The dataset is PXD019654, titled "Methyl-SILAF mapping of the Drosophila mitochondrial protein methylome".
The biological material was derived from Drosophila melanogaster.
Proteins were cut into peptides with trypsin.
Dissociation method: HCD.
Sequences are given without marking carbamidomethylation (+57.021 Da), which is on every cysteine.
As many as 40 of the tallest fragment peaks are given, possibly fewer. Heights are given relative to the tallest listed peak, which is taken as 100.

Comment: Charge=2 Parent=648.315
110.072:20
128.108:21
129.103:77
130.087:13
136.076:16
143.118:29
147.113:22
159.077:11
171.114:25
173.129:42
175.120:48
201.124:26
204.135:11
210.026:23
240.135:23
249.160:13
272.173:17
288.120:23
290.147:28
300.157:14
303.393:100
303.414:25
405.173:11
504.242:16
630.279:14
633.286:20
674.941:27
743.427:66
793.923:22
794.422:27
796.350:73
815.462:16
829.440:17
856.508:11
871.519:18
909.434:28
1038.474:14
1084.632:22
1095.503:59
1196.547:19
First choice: VTGEIYEVDDR (confidence 99%)
Explained intensity: 42% | Bonds covered: 10 of 10 | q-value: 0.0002 | Order taken from the database: none
Fragment matches:
110.072:20 (unassigned)
128.108:21 (unassigned)
129.103:77 (unassigned)
130.087:13 (unassigned)
136.076:16 (imm Y)
143.118:29 (unassigned)
147.113:22 (unassigned)
159.077:11 (unassigned)
171.114:25 (unassigned)
173.129:42 (a2)
175.120:48 (y1)
201.124:26 (b2)
204.135:11 (unassigned)
210.026:23 (unassigned)
240.135:23 (b3-H2O)
249.160:13 (unassigned)
272.173:17 (unassigned)
288.120:23 (TGE internal)
290.147:28 (y2)
300.157:14 (GEI internal)
303.393:100 (unassigned)
303.414:25 (unassigned)
405.173:11 (y3)
504.242:16 (y4)
630.279:14 (unassigned)
633.286:20 (y5)
674.941:27 (unassigned)
743.427:66 (unassigned)
793.923:22 (unassigned)
794.422:27 (unassigned)
796.350:73 (y6)
815.462:16 (unassigned)
829.440:17 (unassigned)
856.508:11 (unassigned)
871.519:18 (unassigned)
909.434:28 (y7)
1038.474:14 (y8)
1084.632:22 (unassigned)
1095.503:59 (y9)
1196.547:19 (y10)